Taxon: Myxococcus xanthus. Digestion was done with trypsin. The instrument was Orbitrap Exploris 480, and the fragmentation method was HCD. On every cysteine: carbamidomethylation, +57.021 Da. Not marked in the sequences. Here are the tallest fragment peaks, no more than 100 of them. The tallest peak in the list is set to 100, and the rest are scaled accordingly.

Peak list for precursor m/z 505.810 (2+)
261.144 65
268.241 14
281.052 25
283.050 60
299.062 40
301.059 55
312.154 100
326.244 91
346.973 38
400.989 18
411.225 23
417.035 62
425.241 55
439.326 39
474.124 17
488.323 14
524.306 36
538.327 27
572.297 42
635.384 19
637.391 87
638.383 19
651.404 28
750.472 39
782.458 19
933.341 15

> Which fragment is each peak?
312.15 (int PDV), 326.24 (b3), 261.14 (y2), 425.24 (int LPDV), 572.30 (y5), 750.47 (b7), 439.33 (b4), 651.40 (b6)

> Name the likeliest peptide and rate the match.
VLLLPDVLE
ID confidence: high, 98%